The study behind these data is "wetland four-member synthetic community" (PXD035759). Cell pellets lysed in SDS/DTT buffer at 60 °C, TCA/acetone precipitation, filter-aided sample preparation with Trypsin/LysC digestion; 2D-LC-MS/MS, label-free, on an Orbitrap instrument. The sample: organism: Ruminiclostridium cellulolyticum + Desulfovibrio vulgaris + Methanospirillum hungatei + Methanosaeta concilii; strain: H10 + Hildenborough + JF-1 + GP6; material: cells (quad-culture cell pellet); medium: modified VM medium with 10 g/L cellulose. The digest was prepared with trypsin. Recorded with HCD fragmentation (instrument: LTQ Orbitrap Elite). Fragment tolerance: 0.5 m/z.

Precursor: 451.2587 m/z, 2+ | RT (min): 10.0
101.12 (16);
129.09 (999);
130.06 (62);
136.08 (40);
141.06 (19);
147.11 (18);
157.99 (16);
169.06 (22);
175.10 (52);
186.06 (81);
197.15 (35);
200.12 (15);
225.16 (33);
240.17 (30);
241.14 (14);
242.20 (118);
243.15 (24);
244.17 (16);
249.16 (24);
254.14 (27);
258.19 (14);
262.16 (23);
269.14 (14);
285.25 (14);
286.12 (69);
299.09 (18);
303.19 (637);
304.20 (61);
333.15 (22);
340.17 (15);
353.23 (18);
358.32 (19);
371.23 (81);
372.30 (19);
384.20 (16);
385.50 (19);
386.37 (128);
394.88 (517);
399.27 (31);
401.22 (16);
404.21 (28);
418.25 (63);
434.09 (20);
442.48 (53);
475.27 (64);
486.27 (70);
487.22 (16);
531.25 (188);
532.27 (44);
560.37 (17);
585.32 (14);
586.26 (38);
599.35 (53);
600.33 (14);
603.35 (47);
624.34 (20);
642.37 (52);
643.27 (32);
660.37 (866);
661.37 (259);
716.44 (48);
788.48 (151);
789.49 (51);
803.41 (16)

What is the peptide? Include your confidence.
IKEIDQR - secure

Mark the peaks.
y5 660.37, y2 303.19, y6²⁺ 394.88, y5 isotope 661.37, y4 531.25, y6 788.48, b2 242.20, b3 371.23, y2-NH3 286.12, y3 418.25, b5 599.35, y5-H2O 642.37, y1 175.10, y6 isotope 789.49, y4 isotope 532.27, b2-NH3 225.16, b3 isotope 372.30, b5 isotope 600.33

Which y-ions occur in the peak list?
y1, y2, y3, y4, y5 and y6.

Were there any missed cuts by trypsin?
It contains 1, located after K2.

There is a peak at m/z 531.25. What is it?
Assignment for m/z 531.25: y4, i.e. the last 4 residues (IDQR), charge 1+.